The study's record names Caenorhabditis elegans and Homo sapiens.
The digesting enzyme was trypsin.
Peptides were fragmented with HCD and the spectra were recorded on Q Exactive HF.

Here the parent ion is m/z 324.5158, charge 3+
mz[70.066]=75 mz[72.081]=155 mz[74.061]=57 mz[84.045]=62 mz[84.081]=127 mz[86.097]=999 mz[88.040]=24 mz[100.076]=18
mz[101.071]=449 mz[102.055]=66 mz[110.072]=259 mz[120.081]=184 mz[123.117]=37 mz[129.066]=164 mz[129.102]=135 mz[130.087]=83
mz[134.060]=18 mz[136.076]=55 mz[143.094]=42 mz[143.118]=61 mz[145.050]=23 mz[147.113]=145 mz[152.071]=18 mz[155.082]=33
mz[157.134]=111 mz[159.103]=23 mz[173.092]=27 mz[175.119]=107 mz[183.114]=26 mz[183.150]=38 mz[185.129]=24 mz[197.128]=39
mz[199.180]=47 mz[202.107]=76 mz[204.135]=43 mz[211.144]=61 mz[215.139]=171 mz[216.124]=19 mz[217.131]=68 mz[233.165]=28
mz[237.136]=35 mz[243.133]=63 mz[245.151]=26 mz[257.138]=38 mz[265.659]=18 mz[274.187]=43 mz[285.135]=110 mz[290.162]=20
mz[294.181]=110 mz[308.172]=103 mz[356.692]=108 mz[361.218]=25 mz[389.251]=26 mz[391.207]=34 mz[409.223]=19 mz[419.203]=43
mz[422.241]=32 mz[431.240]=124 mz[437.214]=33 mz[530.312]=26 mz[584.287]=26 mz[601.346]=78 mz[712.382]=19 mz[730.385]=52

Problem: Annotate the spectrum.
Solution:
mz,ion
147.113,y1 +K
74.061,y1(2+)
294.181,y2 +F
431.240,y3 +H
216.124,y3(2+)
530.312,y4 +V
265.659,y4(2+)
601.346,y5 +A
730.385,y6 +E
422.241,y7(2+) +L
129.066,b2 +GA
129.102,y1-H2O
130.087,y1-NH3
712.382,y6-H2O
356.692,y6-H2O(2+)
101.071,a2
157.134,AL-CO internal
185.129,AL internal
215.139,LE-CO internal
237.136,VH internal
243.133,LE internal
257.138,HF-CO internal
285.135,HF internal
308.172,AVH internal
437.214,EAVH internal
72.081,Imm-V
84.045,Imm-E-H2O
84.081,Imm-K-NH3
86.097,Imm-L/I
102.055,Imm-E
110.072,Imm-H
120.081,Imm-F

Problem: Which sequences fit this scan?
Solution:
1) GALEAVHFK	confident, 99%

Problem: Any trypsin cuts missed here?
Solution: There are none.

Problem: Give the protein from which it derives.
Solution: Trafficking protein particle complex subunit 3 homolog (trpp-3, P34605, Caenorhabditis elegans), residues 141 to 149.

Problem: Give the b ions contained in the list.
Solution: b2.